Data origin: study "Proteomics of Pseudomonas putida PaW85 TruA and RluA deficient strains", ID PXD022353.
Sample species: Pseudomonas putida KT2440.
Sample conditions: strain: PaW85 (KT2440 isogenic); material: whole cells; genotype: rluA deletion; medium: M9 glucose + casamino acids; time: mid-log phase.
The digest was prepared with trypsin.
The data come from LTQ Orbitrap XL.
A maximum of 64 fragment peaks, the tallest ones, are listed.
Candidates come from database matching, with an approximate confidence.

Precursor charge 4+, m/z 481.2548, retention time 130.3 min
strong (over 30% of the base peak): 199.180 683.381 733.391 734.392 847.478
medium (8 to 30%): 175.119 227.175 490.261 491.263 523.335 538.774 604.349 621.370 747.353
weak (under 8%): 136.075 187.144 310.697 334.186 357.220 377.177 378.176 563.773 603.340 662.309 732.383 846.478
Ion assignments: 175.119 (y1 +R); 733.391 (y6); 846.478 (y7 +I); 538.774 (b10++)
ID: SGDFRVALETINTITER
Certainty: tentative
Precursor neutral mass: 1920.990 Da